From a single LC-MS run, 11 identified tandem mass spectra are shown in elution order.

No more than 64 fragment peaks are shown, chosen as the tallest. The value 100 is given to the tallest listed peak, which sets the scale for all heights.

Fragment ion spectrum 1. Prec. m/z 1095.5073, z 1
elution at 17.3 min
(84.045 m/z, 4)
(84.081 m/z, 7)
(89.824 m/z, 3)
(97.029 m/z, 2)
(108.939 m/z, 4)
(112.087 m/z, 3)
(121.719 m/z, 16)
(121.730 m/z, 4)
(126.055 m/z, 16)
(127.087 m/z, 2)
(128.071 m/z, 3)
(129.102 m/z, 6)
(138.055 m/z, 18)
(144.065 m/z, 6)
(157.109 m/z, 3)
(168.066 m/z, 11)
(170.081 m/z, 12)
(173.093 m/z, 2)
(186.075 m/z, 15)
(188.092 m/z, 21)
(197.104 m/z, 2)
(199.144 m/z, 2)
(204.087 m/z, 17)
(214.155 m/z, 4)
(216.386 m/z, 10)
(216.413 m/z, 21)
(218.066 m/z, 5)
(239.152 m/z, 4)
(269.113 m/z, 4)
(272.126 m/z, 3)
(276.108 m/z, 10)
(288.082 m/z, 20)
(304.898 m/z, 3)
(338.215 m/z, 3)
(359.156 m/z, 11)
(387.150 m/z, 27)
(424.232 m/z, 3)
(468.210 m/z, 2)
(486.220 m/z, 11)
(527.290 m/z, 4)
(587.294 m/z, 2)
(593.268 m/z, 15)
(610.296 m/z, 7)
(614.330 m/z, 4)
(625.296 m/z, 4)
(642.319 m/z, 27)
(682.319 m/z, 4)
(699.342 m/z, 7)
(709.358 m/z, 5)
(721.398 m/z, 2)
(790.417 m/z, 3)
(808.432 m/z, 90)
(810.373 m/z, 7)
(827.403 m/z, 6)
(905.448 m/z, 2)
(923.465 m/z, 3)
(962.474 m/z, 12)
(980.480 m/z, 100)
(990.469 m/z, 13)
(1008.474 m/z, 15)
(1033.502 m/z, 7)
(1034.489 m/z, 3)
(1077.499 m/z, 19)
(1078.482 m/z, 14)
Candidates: {"DGDVVRGQYS": "near certain"}
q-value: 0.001
Peaks accounted for: 84.045 Q-NH3 immonium | 112.087 R-NH3 immonium | 199.144 internal VV | 269.113 y2 | 272.126 internal GDV | 288.082 b3 | 359.156 a4 | 387.150 b4 | 468.210 b5-H2O | 486.220 b5 | 593.268 y5-NH3 | 610.296 y5 | 614.330 a6 | 625.296 b6-NH3 | 642.319 b6 | 682.319 b7-NH3 | 699.342 b7 | 709.358 y6 | 790.417 y7-H2O | 808.432 y7 | 810.373 b8-NH3 | 827.403 b8 | 905.448 y8-H2O | 923.465 y8 | 962.474 y9-H2O | 980.480 y9 | 990.469 b9 | 1077.499 parent-H2O | 1078.482 parent-NH3

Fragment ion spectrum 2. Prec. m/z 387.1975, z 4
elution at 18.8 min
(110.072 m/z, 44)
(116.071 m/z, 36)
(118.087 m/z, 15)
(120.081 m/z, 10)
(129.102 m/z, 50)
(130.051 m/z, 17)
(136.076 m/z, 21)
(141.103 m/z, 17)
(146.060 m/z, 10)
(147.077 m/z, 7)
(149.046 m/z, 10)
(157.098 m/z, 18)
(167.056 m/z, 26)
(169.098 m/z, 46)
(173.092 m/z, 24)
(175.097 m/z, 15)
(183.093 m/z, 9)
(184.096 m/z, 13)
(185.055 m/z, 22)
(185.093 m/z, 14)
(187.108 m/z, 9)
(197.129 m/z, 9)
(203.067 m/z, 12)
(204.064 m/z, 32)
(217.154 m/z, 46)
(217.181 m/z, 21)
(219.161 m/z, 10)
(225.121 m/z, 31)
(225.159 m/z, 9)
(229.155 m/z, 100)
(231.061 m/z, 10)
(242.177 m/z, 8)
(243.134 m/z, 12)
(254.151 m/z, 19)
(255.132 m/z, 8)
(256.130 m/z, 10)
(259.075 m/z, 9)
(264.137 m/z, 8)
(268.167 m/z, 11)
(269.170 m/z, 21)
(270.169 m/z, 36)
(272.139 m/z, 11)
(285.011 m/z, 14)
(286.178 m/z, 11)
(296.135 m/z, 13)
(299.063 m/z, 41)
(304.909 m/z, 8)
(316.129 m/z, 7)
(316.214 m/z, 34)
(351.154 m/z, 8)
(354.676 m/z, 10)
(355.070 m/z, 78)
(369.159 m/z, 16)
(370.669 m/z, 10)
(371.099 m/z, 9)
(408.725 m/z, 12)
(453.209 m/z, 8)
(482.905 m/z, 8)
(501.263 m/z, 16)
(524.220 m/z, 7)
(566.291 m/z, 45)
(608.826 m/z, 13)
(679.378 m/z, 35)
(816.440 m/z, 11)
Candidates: {"VDDSKNAHIIRYD": "near certain"}
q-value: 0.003
Organism: Hermetia illucens
Peaks accounted for: 110.072 H immonium | 136.076 Y immonium | 187.108 a2 | 408.725 y6²⁺ | 453.209 y3 | 482.905 y12³⁺ | 501.263 y8²⁺ | 566.291 y4 | 608.826 y10²⁺ | 679.378 y5 | 816.440 y6

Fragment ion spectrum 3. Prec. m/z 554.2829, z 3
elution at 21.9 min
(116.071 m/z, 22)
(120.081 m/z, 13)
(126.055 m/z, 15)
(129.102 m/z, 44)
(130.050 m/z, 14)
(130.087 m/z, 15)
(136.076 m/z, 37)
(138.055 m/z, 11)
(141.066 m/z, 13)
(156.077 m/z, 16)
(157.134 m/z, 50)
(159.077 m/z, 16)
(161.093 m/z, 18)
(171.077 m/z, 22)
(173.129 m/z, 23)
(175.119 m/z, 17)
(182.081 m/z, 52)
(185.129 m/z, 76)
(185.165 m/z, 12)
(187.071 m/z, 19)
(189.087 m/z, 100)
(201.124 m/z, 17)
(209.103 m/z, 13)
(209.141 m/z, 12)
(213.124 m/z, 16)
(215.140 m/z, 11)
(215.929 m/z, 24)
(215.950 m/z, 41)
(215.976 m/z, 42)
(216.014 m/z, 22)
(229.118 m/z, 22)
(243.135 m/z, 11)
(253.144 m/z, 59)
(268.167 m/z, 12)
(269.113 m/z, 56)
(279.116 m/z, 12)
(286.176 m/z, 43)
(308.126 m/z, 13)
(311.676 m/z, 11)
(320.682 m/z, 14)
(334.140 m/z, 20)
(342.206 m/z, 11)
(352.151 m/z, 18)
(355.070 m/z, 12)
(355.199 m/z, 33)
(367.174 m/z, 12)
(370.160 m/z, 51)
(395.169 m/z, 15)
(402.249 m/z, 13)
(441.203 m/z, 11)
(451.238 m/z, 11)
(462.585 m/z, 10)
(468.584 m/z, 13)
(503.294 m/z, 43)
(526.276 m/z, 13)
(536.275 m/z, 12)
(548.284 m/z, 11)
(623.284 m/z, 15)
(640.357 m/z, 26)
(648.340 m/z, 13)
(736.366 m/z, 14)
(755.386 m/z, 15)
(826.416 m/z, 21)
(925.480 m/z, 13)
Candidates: {"GEAHVEIVADHTVQR": "near certain"}
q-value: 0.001
Peaks accounted for: 159.077 a2 | 175.119 y1 | 187.071 b2 | 311.676 y5-H2O²⁺ | 320.682 y5²⁺ | 367.174 a4 | 395.169 b4 | 402.249 y3 | 468.584 y12³⁺ | 503.294 y4 | 548.284 parent-H2O³⁺ | 623.284 b6 | 640.357 y5 | 736.366 b7 | 755.386 y6 | 826.416 y7 | 925.480 y8

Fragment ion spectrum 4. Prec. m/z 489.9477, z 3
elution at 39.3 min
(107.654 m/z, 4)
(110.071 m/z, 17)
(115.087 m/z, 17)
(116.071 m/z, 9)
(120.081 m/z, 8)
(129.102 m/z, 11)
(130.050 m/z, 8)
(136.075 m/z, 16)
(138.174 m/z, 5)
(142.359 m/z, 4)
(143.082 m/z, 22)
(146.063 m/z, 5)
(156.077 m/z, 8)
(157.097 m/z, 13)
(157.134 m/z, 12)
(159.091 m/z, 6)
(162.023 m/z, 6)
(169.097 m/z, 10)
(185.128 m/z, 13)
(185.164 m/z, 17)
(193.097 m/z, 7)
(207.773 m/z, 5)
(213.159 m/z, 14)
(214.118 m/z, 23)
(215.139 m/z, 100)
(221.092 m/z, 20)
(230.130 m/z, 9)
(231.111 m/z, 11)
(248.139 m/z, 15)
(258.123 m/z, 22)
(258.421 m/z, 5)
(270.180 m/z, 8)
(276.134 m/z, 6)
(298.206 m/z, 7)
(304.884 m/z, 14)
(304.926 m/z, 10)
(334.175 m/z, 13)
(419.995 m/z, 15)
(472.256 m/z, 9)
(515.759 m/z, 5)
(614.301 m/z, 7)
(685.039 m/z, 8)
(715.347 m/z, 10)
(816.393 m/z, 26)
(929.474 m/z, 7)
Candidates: {"AAAIIVITTSGRSAH": "near certain"}
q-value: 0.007
Organism: Hermetia illucens
Peaks accounted for: 110.071 H immonium | 115.087 a2 | 143.082 b2 | 156.077 y1 | 214.118 b3 | 614.301 y6 | 715.347 y7 | 816.393 y8 | 929.474 y9

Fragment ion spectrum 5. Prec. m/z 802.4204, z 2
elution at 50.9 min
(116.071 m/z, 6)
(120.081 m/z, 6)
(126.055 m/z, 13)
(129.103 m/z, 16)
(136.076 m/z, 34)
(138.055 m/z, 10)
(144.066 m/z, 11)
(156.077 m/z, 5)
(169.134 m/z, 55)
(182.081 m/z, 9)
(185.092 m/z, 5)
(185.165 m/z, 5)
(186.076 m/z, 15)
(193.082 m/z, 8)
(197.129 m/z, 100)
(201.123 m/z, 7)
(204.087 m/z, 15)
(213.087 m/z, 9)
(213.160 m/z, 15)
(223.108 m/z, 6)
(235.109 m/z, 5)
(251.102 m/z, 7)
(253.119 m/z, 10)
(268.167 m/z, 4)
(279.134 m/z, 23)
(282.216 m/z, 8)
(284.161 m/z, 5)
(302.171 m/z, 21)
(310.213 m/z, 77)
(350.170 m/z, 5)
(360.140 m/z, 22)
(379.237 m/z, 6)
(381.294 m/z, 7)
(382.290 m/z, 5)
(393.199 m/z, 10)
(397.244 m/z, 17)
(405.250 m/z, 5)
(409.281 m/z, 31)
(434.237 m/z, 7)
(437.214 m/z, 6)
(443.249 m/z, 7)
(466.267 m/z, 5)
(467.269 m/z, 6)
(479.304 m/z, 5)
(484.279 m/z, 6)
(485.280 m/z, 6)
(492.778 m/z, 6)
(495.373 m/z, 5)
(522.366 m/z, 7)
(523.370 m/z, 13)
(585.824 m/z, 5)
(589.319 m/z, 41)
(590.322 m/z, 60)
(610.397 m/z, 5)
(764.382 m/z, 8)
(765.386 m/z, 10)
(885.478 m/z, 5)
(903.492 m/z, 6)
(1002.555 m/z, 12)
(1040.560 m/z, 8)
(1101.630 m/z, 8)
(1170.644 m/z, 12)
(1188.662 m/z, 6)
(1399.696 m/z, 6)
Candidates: {"VARTSLTSSVVSYAY": "very likely"}
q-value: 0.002
Organism: Hermetia illucens
Peaks accounted for: 136.076 Y immonium | 182.081 y1 | 235.109 y2-H2O | 253.119 y2 | 492.778 b10-H2O²⁺ | 585.824 b12-H2O²⁺ | 885.478 b9-H2O | 903.492 b9 | 1002.555 b10 | 1101.630 b11 | 1170.644 b12-H2O | 1188.662 b12

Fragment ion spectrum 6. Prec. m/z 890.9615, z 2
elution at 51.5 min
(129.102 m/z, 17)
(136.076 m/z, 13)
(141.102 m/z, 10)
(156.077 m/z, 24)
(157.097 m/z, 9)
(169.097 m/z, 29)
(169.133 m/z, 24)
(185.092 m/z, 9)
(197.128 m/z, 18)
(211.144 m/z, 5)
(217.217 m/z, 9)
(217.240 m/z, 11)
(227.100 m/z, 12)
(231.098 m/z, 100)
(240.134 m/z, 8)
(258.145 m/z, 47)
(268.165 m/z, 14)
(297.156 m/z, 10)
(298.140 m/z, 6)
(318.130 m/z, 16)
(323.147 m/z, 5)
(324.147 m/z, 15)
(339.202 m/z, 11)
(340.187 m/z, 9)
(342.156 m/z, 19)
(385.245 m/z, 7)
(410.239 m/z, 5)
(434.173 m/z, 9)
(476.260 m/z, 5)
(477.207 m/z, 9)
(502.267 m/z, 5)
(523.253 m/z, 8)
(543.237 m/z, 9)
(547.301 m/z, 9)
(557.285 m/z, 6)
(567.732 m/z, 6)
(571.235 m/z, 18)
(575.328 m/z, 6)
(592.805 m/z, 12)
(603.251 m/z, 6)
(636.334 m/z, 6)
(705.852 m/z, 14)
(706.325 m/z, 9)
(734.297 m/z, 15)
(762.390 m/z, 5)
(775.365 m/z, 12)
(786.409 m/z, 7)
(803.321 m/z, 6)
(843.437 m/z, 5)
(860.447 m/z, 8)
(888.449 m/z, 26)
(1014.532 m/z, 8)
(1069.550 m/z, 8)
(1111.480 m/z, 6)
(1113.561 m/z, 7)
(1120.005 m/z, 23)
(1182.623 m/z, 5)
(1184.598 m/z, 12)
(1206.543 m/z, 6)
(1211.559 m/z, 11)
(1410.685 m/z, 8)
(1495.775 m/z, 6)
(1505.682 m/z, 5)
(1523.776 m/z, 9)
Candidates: {"GFHPAGAHLPQAPEIPAA": "very likely"}
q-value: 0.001
Organism: Hermetia illucens
Peaks accounted for: 240.134 y3-H2O | 258.145 y3 | 297.156 internal PQA | 298.140 internal APE | 324.147 b3-H2O | 339.202 internal LPQ | 340.187 internal PEI | 342.156 b3 | 410.239 internal LPQA | 476.260 internal HLPQ | 523.253 internal PQAPE | 547.301 internal PAGAHL | 557.285 b11²⁺ | 592.805 b12²⁺ | 636.334 y13²⁺ | 705.852 b14²⁺ | 762.390 b15²⁺ | 775.365 b8 | 888.449 b9 | 1113.561 b11 | 1184.598 b12 | 1410.685 b14 | 1495.775 a15 | 1523.776 b15

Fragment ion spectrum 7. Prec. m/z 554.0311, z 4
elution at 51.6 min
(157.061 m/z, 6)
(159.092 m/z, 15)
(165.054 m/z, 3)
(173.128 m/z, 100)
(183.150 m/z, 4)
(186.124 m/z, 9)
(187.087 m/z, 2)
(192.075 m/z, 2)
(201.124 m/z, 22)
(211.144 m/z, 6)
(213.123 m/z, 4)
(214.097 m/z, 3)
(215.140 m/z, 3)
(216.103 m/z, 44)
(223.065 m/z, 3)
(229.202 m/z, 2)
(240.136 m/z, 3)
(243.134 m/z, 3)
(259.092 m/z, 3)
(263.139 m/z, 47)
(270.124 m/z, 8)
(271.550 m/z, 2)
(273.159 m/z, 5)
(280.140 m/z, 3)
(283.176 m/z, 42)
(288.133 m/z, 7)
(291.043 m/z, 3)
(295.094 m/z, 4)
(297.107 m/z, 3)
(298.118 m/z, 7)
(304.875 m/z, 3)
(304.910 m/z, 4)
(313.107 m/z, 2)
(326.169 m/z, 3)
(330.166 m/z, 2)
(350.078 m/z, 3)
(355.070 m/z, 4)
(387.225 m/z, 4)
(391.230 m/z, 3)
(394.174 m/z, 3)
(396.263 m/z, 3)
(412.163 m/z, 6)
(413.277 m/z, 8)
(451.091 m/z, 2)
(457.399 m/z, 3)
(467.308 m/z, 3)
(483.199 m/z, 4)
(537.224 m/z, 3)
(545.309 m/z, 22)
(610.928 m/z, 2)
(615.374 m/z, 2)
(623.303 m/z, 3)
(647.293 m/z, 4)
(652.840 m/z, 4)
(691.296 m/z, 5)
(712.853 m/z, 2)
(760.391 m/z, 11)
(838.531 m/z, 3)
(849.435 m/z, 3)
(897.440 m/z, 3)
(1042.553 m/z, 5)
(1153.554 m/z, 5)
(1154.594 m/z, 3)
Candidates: {"SLEWNAAHPYKEELPGKPF": "very likely"}
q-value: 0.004
Organism: Hermetia illucens
Peaks accounted for: 159.092 W immonium | 173.128 a2 | 183.150 internal LP-CO | 186.124 internal GK | 201.124 b2 | 211.144 internal LP | 215.140 internal LE-CO | 243.134 internal LE | 259.092 internal EE | 263.139 y2 | 273.159 y5²⁺ | 280.140 internal AAH | 283.176 internal PGK | 330.166 b3 | 391.230 y3 | 396.263 internal LPGK | 545.309 y5 | 652.840 y11²⁺ | 760.391 internal PYKEEL | 849.435 y15²⁺

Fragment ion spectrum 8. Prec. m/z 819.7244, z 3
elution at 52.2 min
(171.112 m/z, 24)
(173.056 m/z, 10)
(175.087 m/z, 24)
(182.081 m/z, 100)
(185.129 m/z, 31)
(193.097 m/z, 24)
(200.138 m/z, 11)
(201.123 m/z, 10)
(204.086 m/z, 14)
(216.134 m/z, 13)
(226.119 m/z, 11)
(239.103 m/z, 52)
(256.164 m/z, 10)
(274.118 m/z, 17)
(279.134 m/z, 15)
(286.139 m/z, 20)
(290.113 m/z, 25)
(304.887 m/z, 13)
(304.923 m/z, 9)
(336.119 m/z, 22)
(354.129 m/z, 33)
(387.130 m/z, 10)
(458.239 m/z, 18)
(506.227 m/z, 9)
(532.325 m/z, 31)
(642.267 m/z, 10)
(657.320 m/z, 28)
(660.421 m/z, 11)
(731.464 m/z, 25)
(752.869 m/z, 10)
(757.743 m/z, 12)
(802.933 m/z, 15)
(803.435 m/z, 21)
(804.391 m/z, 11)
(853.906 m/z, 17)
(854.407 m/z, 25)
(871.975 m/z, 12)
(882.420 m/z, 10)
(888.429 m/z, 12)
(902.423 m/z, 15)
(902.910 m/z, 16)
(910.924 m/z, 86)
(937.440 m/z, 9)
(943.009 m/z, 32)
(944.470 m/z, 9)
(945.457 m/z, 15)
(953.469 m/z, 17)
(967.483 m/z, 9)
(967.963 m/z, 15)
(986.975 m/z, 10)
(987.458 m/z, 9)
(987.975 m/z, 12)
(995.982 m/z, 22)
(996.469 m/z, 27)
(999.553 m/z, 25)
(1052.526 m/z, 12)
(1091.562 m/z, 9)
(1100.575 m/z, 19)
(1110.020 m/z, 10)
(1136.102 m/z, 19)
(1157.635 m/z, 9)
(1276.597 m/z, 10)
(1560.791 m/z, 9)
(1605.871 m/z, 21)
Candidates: {"VDDSKNAQIVRYDSDNIGIDGY": "very likely"}
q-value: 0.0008
Organism: Hermetia illucens
Peaks accounted for: 182.081 y1 | 239.103 y2 | 286.139 internal GID | 336.119 y3-H2O | 354.129 y3 | 506.227 y5-H2O | 532.325 internal IVRY | 642.267 b6-NH3 | 752.869 b13²⁺ | 853.906 b15²⁺ | 854.407 b15²⁺ iso1 | 902.423 b16-NH3²⁺ | 910.924 b16²⁺ | 953.469 b9-H2O | 967.483 b17²⁺ | 986.975 b18-H2O²⁺ | 987.458 b18-NH3²⁺ | 995.982 b18²⁺ | 1052.526 b19²⁺ | 1110.020 b20²⁺

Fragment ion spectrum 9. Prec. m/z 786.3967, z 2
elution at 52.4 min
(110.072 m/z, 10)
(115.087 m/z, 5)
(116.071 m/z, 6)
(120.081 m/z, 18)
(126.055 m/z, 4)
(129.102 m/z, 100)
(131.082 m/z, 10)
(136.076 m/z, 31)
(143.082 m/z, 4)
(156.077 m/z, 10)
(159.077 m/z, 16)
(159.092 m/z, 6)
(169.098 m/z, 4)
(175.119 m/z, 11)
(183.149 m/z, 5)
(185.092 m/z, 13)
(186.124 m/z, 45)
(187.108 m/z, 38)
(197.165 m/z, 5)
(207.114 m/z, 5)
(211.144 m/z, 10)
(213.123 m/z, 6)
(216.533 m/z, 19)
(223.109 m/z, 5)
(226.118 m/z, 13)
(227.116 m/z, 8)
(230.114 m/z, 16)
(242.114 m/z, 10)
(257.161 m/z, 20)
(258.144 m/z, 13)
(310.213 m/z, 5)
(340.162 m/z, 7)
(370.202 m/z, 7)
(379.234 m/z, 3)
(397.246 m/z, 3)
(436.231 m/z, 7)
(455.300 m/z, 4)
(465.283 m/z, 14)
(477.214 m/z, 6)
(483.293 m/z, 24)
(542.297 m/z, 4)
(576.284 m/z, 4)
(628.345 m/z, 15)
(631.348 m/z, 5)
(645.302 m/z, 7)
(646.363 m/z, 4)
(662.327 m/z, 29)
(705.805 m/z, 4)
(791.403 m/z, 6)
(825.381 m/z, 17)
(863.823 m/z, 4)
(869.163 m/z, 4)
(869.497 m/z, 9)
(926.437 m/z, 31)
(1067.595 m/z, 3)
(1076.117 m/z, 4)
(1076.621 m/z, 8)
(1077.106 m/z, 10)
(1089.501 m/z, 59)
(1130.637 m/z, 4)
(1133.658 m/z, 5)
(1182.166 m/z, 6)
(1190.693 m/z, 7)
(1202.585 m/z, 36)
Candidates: {"[Acetyl]-AAGKLYTYPENFR": "near certain"}
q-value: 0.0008
Organism: Hermetia illucens
Peaks accounted for: 120.081 F immonium | 136.076 Y immonium | 175.119 y1 | 185.092 b2 | 186.124 internal GK | 242.114 b3 | 257.161 internal AGK | 436.231 y3 | 455.300 a5 | 465.283 b5-H2O | 483.293 b5 | 628.345 b6-H2O | 645.302 y5-NH3 | 646.363 b6 | 662.327 y5 | 926.437 y7 | 1089.501 y8 | 1202.585 y9

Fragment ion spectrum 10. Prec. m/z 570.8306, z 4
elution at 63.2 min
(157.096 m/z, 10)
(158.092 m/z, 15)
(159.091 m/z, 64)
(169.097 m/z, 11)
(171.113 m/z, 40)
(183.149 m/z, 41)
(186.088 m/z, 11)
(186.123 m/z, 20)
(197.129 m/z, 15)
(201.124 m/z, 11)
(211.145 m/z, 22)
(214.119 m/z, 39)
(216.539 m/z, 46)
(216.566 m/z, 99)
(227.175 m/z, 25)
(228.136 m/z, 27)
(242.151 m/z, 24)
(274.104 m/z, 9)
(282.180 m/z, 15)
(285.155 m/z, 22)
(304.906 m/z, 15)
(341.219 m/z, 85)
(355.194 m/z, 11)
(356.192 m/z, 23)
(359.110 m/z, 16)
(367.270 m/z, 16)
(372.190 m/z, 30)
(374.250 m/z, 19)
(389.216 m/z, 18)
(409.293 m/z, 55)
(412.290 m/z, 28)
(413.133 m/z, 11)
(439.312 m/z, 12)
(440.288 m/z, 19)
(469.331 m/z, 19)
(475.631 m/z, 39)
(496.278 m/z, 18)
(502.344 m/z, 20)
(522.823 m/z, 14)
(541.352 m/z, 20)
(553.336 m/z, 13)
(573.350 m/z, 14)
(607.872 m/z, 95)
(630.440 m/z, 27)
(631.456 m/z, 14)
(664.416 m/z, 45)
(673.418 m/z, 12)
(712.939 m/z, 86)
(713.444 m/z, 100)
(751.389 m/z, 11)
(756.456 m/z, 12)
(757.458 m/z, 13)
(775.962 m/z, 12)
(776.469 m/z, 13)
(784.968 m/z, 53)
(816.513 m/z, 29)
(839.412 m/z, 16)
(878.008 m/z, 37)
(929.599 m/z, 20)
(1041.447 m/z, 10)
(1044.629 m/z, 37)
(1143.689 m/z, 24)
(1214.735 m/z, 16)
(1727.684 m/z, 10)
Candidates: {"GLGLNAWGSPLAVDLWKKKRA": "near certain"}
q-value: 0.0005
Peaks accounted for: 158.092 internal NA-CO | 159.091 W immonium | 171.113 b2 | 183.149 internal PL-CO | 186.088 internal NA | 211.145 internal PL | 228.136 b3 | 282.180 internal PLA | 285.155 internal GLN | 341.219 b4 | 356.192 internal GLNA | 374.250 y3 | 475.631 y12³⁺ | 496.278 internal PLAVD | 502.344 y4 | 522.823 y8²⁺ | 607.872 y10²⁺ | 630.440 y5 | 664.416 y11²⁺ | 712.939 y12²⁺ | 713.444 y12²⁺ iso1 | 751.389 b8-H2O | 756.456 y13²⁺ | 775.962 y14-H2O²⁺ | 776.469 y14-NH3²⁺ | 784.968 y14²⁺ | 816.513 y6 | 839.412 b9-NH3 | 878.008 y15²⁺ | 929.599 y7 | 1044.629 y8 | 1143.689 y9 | 1214.735 y10

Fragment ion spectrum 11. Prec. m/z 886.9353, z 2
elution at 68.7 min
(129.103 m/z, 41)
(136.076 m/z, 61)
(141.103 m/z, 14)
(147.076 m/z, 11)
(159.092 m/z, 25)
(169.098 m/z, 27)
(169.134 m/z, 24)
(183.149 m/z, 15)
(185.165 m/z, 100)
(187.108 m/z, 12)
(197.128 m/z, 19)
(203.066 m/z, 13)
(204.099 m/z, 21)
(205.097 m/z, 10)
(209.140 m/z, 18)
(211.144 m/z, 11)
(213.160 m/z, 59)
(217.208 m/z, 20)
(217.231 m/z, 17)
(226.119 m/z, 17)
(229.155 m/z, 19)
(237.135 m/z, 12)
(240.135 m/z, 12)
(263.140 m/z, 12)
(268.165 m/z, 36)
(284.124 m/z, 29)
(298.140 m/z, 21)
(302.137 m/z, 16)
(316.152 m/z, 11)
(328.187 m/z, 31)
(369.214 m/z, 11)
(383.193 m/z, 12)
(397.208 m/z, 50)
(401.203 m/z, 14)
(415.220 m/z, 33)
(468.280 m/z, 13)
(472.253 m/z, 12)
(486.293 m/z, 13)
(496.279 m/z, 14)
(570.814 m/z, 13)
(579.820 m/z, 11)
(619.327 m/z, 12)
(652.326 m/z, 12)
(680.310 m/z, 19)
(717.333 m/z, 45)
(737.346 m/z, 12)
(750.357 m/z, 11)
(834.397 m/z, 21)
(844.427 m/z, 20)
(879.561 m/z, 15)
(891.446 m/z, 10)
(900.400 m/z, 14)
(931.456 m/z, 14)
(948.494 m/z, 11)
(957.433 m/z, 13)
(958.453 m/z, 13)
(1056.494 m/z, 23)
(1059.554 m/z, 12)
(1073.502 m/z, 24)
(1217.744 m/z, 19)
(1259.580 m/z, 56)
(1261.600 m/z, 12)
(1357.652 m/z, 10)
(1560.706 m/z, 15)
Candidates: {"VLDSVWDQLHGYGVGGA": "near certain"}
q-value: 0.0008
Organism: Hermetia illucens
Peaks accounted for: 136.076 Y immonium | 147.076 y2 | 159.092 W immonium | 169.098 internal SV-H2O | 185.165 a2 | 187.108 internal SV | 203.066 internal DS | 204.099 y3 | 213.160 b2 | 284.124 internal DSV-H2O | 298.140 internal LDS-H2O | 302.137 internal DSV | 316.152 internal LDS | 328.187 b3 | 397.208 b4-H2O | 415.220 b4 | 496.279 b5-H2O | 717.333 y8 | 1073.502 y11 | 1259.580 y12 | 1560.706 y15

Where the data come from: The specimen is from Hermetia illucens. Experimental condition: material: whole larvae; time: fifth-instar larvae, 24 h after challenge; treatment: untreated control; extract: 8 M urea lysate, ultrafiltration filtrate (peptides). The peptides were not produced by a protease digestion step. Acquisition details: instrument Q Exactive HF-X, fragmentation HCD.